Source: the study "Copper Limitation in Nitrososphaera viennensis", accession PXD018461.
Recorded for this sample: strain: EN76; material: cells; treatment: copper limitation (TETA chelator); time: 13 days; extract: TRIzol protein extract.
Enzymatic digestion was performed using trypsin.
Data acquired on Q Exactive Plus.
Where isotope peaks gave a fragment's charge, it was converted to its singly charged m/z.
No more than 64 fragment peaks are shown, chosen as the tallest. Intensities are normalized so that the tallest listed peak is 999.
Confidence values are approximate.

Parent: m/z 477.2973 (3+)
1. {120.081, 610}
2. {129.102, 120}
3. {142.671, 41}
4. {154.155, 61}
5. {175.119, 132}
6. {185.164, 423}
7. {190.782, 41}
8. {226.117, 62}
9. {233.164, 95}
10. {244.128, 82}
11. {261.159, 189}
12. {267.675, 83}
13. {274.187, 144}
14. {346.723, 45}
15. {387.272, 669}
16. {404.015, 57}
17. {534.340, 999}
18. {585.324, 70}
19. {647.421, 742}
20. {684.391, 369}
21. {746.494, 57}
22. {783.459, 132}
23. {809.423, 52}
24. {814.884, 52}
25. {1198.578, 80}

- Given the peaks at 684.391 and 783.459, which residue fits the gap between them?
  The two peaks differ by 99.068; this matches valine (V), residue mass 99.068.

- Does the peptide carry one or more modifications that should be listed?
  The answer is no.

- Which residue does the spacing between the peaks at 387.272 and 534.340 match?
  The gap amounts to 147.068; the matching residue is phenylalanine (F) at residue mass 147.068.

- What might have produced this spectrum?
  LVDKEVVLFLVR (secure)

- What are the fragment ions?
    120.081 imm. F
  175.119 y1+
  185.164 a2+
  233.164 internal LF-CO
  244.128 internal DK
  261.159 internal LF
  267.675 y4++
  274.187 y2+
  387.272 y3+
  534.340 y4+
  585.324 b5+
  647.421 y5+
  684.391 b6+
  746.494 y6+
  783.459 b7+